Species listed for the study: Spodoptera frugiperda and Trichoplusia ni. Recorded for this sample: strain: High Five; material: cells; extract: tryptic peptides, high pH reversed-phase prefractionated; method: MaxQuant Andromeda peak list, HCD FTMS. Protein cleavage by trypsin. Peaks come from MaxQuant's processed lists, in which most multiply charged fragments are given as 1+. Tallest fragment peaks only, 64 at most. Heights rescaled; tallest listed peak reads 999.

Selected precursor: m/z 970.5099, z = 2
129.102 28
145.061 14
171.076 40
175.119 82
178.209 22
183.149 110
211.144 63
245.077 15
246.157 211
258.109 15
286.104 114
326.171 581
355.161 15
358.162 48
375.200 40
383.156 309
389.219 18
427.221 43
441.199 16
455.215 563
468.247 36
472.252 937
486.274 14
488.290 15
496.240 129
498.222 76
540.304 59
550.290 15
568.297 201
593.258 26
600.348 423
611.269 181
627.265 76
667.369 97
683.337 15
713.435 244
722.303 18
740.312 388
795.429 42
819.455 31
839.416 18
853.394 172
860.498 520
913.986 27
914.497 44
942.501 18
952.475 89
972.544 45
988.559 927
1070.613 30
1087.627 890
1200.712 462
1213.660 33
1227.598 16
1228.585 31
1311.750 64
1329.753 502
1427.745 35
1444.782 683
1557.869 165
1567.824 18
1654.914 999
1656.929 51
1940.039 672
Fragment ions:
* 175.119 = y1 +R
* 246.157 = y2 +A
* 375.200 = y3 +E
* 472.252 = y4 +P
* 600.348 = y5 +K
* 713.435 = y6 +L
* 860.498 = y7 +F
* 988.559 = y8 +Q
* 1087.627 = y9 +V
* 1200.712 = y10 +L
* 1329.753 = y11 +E
* 1444.782 = y12 +D
* 1557.869 = y13 +L
* 1654.914 = y14 +P
* 913.986 = y16^2 +GD
* 171.076 = b2 +(ac)-AG
* 286.104 = b3 +D
* 383.156 = b4 +P
* 496.240 = b5 +L
* 611.269 = b6 +D
* 740.312 = b7 +E
* 853.394 = b8 +L
* 1227.598 = b11 +VQF
* 486.274 = y8-NH3^2
* 1311.750 = y11-H2O
* 1427.745 = y12-NH3
* 819.455 = y14-NH3^2
* 593.258 = b6-H2O
* 722.303 = b7-H2O
* 839.416 = b15-NH3^2
* 258.109 = a3
* 355.161 = a4
* 468.247 = a5
* 183.149 = internal PL-CO
* 211.144 = internal PL
* 245.077 = internal DE
* 326.171 = internal DPL
* 358.162 = internal LDE
* 389.219 = internal QFL
* 441.199 = internal DPLD
* 455.215 = internal PLDE
* 488.290 = internal LVQF
* 568.297 = internal PLDEL
* 667.369 = internal PLDELV
Proposed peptides: {"(ac)-AGDPLDELVQFLKPEAR": "99%"}
Theoretical neutral mass: 1939.0051 Da
Bonds covered: 16 of 16
Source protein: Protein HGH1 homolog (LOC113509017, A0A7E5X5L4)
Location: 2-18
Species: Trichoplusia ni
Precursor neutral mass: 1939.005 Da